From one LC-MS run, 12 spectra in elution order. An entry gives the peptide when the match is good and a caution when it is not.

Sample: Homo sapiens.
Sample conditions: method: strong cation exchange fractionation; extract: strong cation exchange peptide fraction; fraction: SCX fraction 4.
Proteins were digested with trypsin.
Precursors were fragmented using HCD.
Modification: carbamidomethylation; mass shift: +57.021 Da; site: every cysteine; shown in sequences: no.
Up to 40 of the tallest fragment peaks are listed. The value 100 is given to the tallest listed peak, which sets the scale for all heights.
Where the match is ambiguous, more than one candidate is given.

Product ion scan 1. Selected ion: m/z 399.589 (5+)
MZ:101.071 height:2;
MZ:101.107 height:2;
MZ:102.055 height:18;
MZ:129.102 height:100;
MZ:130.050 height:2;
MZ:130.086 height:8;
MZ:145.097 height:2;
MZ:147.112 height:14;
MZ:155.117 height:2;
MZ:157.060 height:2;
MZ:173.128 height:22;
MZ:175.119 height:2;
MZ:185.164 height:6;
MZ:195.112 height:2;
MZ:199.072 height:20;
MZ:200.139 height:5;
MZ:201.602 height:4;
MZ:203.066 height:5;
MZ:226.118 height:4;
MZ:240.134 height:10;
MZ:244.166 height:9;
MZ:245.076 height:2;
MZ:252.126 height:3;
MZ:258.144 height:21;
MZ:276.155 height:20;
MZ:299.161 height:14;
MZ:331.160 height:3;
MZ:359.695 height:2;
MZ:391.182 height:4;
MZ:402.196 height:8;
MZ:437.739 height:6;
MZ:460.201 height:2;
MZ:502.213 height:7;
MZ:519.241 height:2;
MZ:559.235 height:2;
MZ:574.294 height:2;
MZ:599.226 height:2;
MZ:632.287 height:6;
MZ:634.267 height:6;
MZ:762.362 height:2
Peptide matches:
  AKSDESIKEEDKDQDEK: 0.99
Observed mass: 1992.909 Da
Fragment ions:
101.071 Imm-Q
101.107 Imm-K
102.055 Imm-E
129.102 y1-H2O
130.086 y1-NH3
147.112 y1
200.139 b2
201.602 b4++
258.144 y2-H2O
276.155 y2
331.160 internal KSD
391.182 y3
402.196 b4
460.201 internal KSDE
502.213 y4-NH3
519.241 y4
559.235 y9-H2O++
632.287 y10++
634.267 y5
762.362 y6

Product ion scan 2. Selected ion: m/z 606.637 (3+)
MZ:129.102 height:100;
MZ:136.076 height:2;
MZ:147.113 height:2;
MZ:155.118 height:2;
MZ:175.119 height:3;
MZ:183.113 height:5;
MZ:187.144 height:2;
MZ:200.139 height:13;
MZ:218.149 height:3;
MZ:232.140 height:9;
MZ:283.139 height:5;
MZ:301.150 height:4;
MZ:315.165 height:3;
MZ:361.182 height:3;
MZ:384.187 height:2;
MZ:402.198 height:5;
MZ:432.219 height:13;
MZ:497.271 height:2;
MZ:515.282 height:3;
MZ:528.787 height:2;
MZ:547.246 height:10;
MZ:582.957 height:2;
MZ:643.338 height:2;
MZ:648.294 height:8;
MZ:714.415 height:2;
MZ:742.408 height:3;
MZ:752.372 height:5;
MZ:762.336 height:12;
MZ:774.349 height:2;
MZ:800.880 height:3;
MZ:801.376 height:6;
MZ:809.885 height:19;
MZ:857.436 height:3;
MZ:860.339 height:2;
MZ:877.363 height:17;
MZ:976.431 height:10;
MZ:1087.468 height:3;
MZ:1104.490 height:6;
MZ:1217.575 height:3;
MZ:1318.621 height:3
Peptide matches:
  AKN[Deamidated]GKTIQVDNTDAEGR: 0.99
Observed mass: 1816.889 Da
Fragment ions:
175.119 y1
183.113 b2-NH3
200.139 b2
232.140 y2
301.150 internal KN[Deamidated]G
315.165 b3
361.182 y3
402.198 internal N[Deamidated]GKT
432.219 y4
528.787 b10++
547.246 y5
582.957 y16+++
648.294 y6
714.415 b7
752.372 y14++
762.336 y7
800.880 y15-H2O++
801.376 y15-NH3++
809.885 y15++
860.339 y8-NH3
877.363 y8
976.431 y9
1087.468 y10-NH3
1104.490 y10
1217.575 y11
1318.621 y12

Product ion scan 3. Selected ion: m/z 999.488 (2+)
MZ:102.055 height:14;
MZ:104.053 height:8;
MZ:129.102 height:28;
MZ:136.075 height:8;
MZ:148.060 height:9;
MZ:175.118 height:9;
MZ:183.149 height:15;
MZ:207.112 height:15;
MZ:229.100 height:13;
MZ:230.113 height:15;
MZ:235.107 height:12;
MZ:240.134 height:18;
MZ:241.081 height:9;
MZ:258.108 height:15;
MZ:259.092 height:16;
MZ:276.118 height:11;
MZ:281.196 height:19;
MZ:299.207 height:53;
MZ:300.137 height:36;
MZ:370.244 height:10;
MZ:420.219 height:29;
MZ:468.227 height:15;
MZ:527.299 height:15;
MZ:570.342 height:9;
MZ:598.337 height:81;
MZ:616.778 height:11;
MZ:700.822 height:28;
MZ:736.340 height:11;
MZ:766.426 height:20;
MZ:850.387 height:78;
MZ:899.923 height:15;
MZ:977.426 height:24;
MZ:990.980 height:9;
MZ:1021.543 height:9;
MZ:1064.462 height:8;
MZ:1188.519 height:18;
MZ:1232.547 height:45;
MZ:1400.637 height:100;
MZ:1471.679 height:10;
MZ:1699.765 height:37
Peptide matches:
  KAVPMAPAPASPGSSNDSSAR: 0.90
Observed mass: 1996.961 Da
Fragment ions:
104.053 Imm-M
175.118 y1
229.100 internal PM
240.134 internal APA
281.196 b3-H2O
299.207 b3
300.137 internal PMA
420.219 y4
468.227 internal PMAPA
527.299 b5
570.342 a6
598.337 b6
616.778 y13++
700.822 y15++
736.340 y16++
766.426 b8
850.387 y18++
899.923 y19++
977.426 y10
990.980 parent-NH3++
1021.543 b11
1064.462 y11
1232.547 y13
1400.637 y15
1471.679 y16
1699.765 y18

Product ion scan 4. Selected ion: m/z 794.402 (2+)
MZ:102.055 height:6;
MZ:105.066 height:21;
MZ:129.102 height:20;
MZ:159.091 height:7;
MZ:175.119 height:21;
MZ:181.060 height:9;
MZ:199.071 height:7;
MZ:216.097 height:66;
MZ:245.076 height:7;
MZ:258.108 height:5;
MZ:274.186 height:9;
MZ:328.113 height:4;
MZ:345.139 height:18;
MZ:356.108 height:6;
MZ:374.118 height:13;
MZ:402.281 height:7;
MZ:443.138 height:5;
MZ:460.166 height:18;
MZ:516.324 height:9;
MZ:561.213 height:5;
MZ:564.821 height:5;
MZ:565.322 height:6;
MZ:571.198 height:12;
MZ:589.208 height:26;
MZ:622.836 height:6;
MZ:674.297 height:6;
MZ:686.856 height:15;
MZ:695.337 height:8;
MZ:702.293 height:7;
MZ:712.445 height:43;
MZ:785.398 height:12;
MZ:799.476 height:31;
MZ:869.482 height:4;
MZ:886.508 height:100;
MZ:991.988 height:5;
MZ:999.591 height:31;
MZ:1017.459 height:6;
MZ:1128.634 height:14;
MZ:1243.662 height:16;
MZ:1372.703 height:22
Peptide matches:
  SQEDEISSPVNKVR: 0.99
Observed mass: 1586.789 Da
Fragment ions:
102.055 Imm-E
175.119 y1
199.071 b2-NH3
216.097 b2
245.076 internal ED
258.108 internal QE
274.186 y2
328.113 b3-NH3
345.139 b3
356.108 internal EDE-H2O
374.118 internal EDE
402.281 y3
443.138 b4-NH3
460.166 b4
516.324 y4
561.213 a5
564.821 y10++
565.322 y10++ 13C
571.198 b5-H2O
589.208 b5
674.297 a6
686.856 y12++
702.293 b6
712.445 y6
785.398 parent-H2O++
799.476 y7
869.482 y8-NH3
886.508 y8
999.591 y9
1128.634 y10
1243.662 y11
1372.703 y12

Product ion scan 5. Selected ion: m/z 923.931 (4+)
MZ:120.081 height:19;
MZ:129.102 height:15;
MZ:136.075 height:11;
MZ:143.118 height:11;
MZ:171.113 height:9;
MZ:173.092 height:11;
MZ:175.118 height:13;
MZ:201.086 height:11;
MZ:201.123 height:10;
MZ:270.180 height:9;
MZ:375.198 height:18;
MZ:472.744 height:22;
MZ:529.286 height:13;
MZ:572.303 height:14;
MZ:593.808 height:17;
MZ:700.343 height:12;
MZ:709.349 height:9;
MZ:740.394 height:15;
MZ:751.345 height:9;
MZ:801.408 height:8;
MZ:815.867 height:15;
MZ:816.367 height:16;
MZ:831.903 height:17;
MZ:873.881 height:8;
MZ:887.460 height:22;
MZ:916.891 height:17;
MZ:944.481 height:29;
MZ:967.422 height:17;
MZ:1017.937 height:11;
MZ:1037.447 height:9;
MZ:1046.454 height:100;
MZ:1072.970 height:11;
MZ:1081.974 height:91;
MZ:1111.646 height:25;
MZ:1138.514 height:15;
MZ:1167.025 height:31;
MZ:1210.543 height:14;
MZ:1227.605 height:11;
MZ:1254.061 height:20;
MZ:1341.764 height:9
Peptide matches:
  VTGKADPAFGLESSGIAGTTSDEPERIEESGNDEAR: 0.99
Observed mass: 3691.695 Da
Fragment ions:
120.081 Imm-F
143.118 internal GL-CO
171.113 internal GL
173.092 internal EA-CO
175.118 y1
201.086 internal EA
201.123 b2
375.198 y3
472.744 b10++
529.286 b11++
572.303 b6
593.808 b12++
700.343 b15-H2O++
709.349 b15++
740.394 b8
751.345 y13++
801.408 b17++
815.867 y14++
816.367 y14++ 13C
887.460 b9
916.891 y16++
944.481 b10
967.422 y17++
1017.937 y18++
1037.447 y19-H2O++
1046.454 y19++
1072.970 y20-H2O++
1081.974 y20++
1138.514 y21++
1167.025 y22++
1210.543 y23++
1254.061 y24++

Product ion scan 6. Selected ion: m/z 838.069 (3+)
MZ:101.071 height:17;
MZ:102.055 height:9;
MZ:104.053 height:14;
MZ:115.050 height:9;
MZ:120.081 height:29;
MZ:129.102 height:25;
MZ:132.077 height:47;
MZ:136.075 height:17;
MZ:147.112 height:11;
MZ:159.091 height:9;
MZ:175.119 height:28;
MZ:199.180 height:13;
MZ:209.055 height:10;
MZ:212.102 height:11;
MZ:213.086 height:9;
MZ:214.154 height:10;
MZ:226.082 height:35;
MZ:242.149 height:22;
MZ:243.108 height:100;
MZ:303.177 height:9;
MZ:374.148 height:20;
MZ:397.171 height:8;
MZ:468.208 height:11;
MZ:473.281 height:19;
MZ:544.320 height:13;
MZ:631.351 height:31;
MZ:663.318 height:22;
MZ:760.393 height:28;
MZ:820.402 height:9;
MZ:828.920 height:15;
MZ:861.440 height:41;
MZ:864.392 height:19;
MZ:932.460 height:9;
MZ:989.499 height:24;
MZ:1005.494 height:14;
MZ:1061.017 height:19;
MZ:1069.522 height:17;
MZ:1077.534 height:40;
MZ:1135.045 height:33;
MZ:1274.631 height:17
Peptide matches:
  NQMQEQLDHLGEVQTESAGIQR selected as M+1: 0.90
Observed mass: 2511.185 Da (M+1 peak)
Fragment ions:
101.071 Imm-Q
102.055 Imm-E
104.053 Imm-M
175.119 y1
214.154 internal QL-CO
226.082 b2-NH3
242.149 internal QL
243.108 b2
303.177 y2
374.148 b3
473.281 y4
544.320 y5
631.351 y6
760.393 y7
820.402 y15++
861.440 y8
932.460 y17-NH3++
989.499 y9
1005.494 y18++
1061.017 y19-NH3++
1069.522 y19++
1135.045 y20++
1274.631 y12

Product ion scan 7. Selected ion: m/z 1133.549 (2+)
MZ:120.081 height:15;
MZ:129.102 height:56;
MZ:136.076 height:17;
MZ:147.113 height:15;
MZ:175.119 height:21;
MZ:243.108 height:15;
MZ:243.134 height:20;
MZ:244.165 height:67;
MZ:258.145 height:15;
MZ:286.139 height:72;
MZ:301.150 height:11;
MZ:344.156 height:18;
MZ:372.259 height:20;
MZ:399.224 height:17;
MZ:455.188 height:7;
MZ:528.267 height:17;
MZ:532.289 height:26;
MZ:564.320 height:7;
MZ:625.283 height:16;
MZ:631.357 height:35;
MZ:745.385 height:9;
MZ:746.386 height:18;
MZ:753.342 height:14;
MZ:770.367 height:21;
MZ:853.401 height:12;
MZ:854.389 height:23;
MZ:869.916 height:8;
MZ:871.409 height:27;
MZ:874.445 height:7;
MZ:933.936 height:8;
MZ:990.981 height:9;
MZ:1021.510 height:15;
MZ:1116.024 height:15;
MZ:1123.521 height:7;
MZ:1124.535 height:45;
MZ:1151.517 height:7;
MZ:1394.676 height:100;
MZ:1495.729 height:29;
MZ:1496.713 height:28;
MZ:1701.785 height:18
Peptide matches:
  DGLLENQTPEFFQDVCKPK selected as M+1: 0.90
Observed mass: 2265.083 Da (M+1 peak)
Fragment ions:
120.081 Imm-F
129.102 y1-H2O
147.113 y1
243.108 internal NQ
243.134 internal LE
244.165 y2
258.145 a3
286.139 b3
344.156 internal NQT
372.259 y3
399.224 b4
528.267 b5
532.289 y4
625.283 b6-NH3
631.357 y5
746.386 y6
753.342 b7-NH3
770.367 b7
853.401 b8-H2O
854.389 b8-NH3
871.409 b8
874.445 y7
933.936 y15++
1021.510 y8
1124.535 parent-NH3++
1394.676 y11
1495.729 y12

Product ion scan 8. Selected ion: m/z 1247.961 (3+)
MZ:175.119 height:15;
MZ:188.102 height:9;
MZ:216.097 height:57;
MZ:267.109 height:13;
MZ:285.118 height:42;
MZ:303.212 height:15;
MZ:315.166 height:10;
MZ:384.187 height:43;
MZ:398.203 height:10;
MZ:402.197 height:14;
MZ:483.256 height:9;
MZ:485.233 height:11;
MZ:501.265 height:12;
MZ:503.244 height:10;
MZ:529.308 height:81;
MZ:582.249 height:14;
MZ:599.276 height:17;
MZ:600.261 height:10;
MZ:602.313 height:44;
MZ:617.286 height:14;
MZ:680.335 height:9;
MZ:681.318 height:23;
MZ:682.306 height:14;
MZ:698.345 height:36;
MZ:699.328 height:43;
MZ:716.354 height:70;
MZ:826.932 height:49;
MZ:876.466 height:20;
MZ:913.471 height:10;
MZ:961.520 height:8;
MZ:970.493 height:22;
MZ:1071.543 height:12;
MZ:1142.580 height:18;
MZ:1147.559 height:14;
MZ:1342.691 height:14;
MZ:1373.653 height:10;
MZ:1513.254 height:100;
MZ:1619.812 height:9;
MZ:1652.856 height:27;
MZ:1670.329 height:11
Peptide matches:
  NTSVTNVPNMSQMQTSVGIVPTQAIATGPTADPEKR selected as M+1: 0.90
Observed mass: 3740.861 Da (M+1 peak)
Fragment ions:
175.119 y1
188.102 a2
216.097 b2
285.118 b3-H2O
303.212 y2
315.166 internal VTN
384.187 b4-H2O
398.203 internal PTQA
402.197 b4
485.233 b5-H2O
503.244 b5
529.308 y4
599.276 b6-H2O
600.261 b6-NH3
617.286 b6
698.345 b7-H2O
699.328 b7-NH3
716.354 b7
826.932 y16++
876.466 y17++
913.471 y8
961.520 y19++
970.493 y9
1071.543 y10
1142.580 y11
1513.254 y29++
1619.812 y31++
1652.856 y16
1670.329 y32++

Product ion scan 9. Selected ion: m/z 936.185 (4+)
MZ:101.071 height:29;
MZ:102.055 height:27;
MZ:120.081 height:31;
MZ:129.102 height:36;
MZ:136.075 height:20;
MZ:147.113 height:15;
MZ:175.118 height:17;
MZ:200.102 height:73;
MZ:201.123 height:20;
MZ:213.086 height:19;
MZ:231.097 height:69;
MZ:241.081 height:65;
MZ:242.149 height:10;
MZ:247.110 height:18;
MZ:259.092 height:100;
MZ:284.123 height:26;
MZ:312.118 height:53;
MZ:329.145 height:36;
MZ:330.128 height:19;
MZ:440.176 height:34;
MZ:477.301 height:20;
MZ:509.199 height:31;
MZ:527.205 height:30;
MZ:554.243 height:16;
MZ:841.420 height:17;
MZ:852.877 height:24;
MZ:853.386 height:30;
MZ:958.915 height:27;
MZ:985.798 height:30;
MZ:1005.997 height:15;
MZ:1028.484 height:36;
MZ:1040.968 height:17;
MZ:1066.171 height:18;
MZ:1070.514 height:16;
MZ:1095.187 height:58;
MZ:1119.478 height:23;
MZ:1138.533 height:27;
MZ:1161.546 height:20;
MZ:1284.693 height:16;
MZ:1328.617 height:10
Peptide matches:
  EEAQSLEDLAGFKELFQTPDHTEESTTDDKTTK selected as M+1: 0.50
  EEAQSLEDLAGFKELFQ[Deamidated]TPDHTEESTTDDKTTK: 0.35
Observed mass: 3740.711 Da (M+1 peak)
Fragment ions, assuming the first:
101.071 Imm-Q
102.055 a1
120.081 Imm-F
129.102 y1-H2O
147.113 y1
200.102 internal AQ
201.123 internal SL
213.086 internal PD
231.097 a2
241.081 b2-H2O
242.149 internal LAG
259.092 b2
312.118 b3-H2O
329.145 internal EAQ
330.128 b3
440.176 b4-H2O
477.301 y4
527.205 b5-H2O
852.877 y15++
853.386 y15++ 13C
958.915 y17-NH3++
1028.484 y27+++
1040.968 y18++
1066.171 y28+++
1095.187 y29+++
1161.546 y31+++

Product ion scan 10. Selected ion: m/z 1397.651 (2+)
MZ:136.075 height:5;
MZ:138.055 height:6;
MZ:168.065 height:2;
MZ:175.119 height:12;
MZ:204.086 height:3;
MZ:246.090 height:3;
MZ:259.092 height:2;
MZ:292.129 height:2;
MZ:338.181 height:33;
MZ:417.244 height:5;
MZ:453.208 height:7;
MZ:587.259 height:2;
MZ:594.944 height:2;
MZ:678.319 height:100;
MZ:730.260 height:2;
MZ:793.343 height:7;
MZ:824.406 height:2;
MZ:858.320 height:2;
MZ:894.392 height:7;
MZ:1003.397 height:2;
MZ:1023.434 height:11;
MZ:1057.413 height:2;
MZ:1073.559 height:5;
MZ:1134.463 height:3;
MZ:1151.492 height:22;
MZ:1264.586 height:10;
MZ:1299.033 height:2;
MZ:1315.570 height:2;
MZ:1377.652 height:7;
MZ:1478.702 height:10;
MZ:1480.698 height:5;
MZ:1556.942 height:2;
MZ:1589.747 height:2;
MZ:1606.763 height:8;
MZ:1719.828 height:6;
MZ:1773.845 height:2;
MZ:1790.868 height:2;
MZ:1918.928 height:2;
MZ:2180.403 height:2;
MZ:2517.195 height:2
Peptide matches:
  GNLGMNCQQALQTLIQETDPGADYR selected as M+1: 0.90
Observed mass: 2793.287 Da (M+1 peak)
Fragment ions:
136.075 Imm-Y
175.119 y1
246.090 internal MN
338.181 y2
453.208 y3
587.259 b6
678.319 y6
730.260 b7-NH3
793.343 y7
858.320 b8-NH3
894.392 y8
1003.397 b9
1023.434 y9
1057.413 b10-NH3
1134.463 y10-NH3
1151.492 y10
1264.586 y11
1315.570 b12
1377.652 y12
1478.702 y13
1589.747 y14-NH3
1606.763 y14
1719.828 y15
1773.845 y16-NH3
1790.868 y16
1918.928 y17

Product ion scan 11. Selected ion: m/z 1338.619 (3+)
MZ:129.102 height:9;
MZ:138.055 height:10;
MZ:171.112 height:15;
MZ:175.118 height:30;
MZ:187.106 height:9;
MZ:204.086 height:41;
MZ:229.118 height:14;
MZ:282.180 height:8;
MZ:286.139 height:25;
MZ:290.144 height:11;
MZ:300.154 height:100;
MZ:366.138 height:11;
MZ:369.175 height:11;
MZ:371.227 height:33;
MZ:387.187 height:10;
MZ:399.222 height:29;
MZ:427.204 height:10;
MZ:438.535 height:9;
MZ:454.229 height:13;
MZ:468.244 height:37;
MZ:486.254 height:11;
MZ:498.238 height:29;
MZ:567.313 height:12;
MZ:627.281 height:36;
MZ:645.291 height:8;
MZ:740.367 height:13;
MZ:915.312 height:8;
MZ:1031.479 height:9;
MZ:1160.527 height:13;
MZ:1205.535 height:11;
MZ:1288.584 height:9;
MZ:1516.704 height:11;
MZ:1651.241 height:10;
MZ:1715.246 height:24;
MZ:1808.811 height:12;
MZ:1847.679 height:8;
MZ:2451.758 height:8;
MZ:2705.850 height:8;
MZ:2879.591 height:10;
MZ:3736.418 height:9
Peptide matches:
  LGEVSVESENYVQAVEEFQSCLN[Deamidated]LQEQYLEAHDR: 0.70
  LGEVSVESENYVQAVEEFQSCLNLQ[Deamidated]EQYLEAHDR: 0.10
  other: 0.20
Observed mass: 4012.835 Da
Fragment ions, assuming the first:
171.112 b2
175.118 y1
187.106 internal VS
229.118 internal EV
286.139 internal GEV
290.144 y2
300.154 b3
371.227 a4
399.222 b4
427.204 y3
468.244 b5-H2O
486.254 b5
498.238 y4
567.313 b6-H2O
627.281 y5
740.367 y6
1031.479 y8
1160.527 y9
1205.535 y19++
1288.584 y10
1516.704 y12
1715.246 y28++

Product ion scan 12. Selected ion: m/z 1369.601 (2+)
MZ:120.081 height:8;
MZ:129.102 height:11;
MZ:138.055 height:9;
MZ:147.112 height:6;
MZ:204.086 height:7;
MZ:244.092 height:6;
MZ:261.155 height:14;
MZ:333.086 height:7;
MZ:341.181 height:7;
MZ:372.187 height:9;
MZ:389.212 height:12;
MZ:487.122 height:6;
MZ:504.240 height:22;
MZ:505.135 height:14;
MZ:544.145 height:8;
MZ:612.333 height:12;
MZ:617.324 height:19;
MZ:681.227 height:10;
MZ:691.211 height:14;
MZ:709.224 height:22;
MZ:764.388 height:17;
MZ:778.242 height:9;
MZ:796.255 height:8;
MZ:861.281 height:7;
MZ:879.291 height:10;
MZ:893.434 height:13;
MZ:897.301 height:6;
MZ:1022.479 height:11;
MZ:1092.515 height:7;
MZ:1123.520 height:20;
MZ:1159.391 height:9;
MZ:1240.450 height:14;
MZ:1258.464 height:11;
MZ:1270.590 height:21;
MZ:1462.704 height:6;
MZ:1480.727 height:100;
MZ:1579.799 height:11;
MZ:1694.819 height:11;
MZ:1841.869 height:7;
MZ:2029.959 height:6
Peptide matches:
  GGDCDGFSTFDVPIFTEEFLDQNK: 0.99
Observed mass: 2737.187 Da
Fragment ions:
120.081 Imm-F
129.102 y1-H2O
147.112 y1
244.092 internal DQ
261.155 y2
333.086 internal GDC
372.187 y3-NH3
389.212 y3
487.122 b5-H2O
504.240 y4
505.135 b5
544.145 b6-H2O
617.324 y5
681.227 a7
691.211 b7-H2O
709.224 b7
764.388 y6
778.242 b8-H2O
796.255 b8
879.291 b9-H2O
893.434 y7
897.301 b9
1022.479 y8
1123.520 y9
1159.391 b11
1240.450 b12-H2O
1258.464 b12
1270.590 y10
1462.704 y12-H2O
1480.727 y12
1579.799 y13
1694.819 y14
1841.869 y15
2029.959 y17